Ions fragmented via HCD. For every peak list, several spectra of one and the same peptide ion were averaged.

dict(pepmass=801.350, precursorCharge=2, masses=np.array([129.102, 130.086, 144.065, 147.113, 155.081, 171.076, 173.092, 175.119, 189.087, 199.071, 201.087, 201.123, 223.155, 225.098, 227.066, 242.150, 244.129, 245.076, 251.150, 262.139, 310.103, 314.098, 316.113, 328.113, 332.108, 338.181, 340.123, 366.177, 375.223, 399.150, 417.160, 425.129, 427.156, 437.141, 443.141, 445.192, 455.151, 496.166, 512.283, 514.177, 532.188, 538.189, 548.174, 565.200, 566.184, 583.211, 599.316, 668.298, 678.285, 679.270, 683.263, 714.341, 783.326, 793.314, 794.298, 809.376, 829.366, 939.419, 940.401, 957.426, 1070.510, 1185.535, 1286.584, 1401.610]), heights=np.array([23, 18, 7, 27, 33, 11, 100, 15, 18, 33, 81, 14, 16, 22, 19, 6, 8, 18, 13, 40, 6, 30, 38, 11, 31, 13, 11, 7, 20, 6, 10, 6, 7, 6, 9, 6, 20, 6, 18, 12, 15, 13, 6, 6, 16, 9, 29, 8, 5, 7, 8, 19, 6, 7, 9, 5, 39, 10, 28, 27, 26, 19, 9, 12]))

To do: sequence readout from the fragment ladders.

The precursor has m/z 801.350 and charge 2+, which gives a neutral mass of 1600.685 Da.

For the y series, read from the C-terminus and start from water plus a proton (19.018):
y1 147.113: +128.095 = K
y2 262.139: +115.026 = D
y3 375.223: +113.084 = L/I
y4 512.283: +137.060 = H
y5 599.316: +87.033 = S
y6 714.341: +115.025 = D
y7 829.366: +115.025 = D
y8 957.426: +128.060 = Q
y9 1070.510: +113.084 = L/I
y10 1185.535: +115.025 = D
y11 1286.584: +101.049 = T
y12 1401.610: +115.026 = D
End of the y ladder to MH+: 200.08 = a gap, perhaps A + E

b ions, from the N-terminus, starting at a proton (1.007):
b2 201.087: +200.080 = a gap, perhaps A + E, or C + P
b3 316.113: +115.026 = D
b4 417.160: +101.047 = T
b5 532.188: +115.028 = D

Result: <gap 200.080>DTDLQDDSHLDK, incomplete where a mass is shown. Read L as L or I.

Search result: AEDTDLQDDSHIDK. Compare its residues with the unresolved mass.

200.080 = AE (calculated 200.080)
The whole peptide comes to 1600.685 Da, against 1600.685 measured.

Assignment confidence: 99%
What each peak is: y1-H2O 129.102 | y1-NH3 130.086 | y1 147.113 | a2 173.092 | b2 201.087 | int. HI-CO 223.155 | int. SH 225.098 | int. ED-H2O 227.066 | int. LQ 242.150 | y2-H2O 244.129 | int. ED 245.076 | int. HI 251.150 | y2 262.139 | int. DTD-H2O 314.098 | b3 316.113 | int. DTD 332.108 | int. SHI 338.181 | int. DSH 340.123 | int. HID 366.177 | y3 375.223 | b4-H2O 399.150 | b4 417.160 | int. DTDL 445.192 | int. DDSH 455.151 | y4 512.283 | b5-H2O 514.177 | b5 532.188 | y5 599.316 | y6 714.341 | y7 829.366 | y8-H2O 939.419 | y8-NH3 940.401 | y8 957.426 | y9 1070.510 | y10 1185.535 | y11 1286.584 | y12 1401.610